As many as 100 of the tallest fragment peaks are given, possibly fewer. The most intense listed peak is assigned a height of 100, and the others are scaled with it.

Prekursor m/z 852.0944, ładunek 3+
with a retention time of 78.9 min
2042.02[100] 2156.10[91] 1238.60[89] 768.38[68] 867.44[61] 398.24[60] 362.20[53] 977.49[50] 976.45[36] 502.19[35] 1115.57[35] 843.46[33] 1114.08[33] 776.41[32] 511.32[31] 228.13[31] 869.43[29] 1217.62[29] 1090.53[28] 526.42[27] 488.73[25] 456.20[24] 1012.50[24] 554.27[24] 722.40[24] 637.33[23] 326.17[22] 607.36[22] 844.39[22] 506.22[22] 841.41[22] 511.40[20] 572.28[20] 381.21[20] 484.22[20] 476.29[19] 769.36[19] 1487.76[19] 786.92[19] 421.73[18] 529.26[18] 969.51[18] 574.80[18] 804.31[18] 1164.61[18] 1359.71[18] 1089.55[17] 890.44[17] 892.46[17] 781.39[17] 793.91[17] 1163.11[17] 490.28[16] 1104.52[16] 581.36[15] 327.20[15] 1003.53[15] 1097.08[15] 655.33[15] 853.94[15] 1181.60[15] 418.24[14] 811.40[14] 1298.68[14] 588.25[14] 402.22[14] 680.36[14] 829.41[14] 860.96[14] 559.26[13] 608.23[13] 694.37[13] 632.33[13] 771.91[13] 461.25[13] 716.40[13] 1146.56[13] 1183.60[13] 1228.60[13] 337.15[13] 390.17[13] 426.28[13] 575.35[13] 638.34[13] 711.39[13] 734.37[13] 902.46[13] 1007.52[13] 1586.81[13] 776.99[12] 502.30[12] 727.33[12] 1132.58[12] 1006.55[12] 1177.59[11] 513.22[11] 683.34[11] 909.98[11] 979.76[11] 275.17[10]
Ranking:
1) ETLEDIQFIGAVGGFSNSDVLGSAK | 90%
PTMs: none
Molecular formula: C112H176N28O40
Calculated monoisotopic mass: 2553.2599 Da
Precursor mass error: +0.6 ppm
Share of listed intensity explained: 21%
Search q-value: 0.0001
Species: Flavobacterium johnsoniae
Stretches of unproven order: E1-D5, I6-Q7, G14-F15, S16-N17, S18-L21, G22-K25
Fragment matches:
ion	m/z
y(4)	362.20
y(8)	776.41
y(10)	977.49
y(12)	1181.60
y(13)	1238.60
b(5)	588.25
b(7)	829.41
b(8)	976.45
b(9)	1089.55
b(10)	1146.56
b(11)	1217.62
y(11)-17^2	554.27
y(17)-17^2	781.39
b(3)-18	326.17
b(6)-18	683.34
b(7)-18	811.40
b(12)-18	1298.68
internal IQFI	502.30
Likely interfering peptide: INVALSESTSKLDEVVVMGFASQK, 3+, precursor 851.45. Ions: b(2) 228.13, y(2) 275.17, b(3) 327.20, b(5) 511.32, y(6) 637.33, y(7) 768.38, y(8) 867.44, b(14) 1487.76, y(19) 2042.02

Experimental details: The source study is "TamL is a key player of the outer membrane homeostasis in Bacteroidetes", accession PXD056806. Taxon: Flavobacterium johnsoniae. The sample: medium: CYE medium. Protein cleavage by trypsin. The spectra were recorded on timsTOF Pro.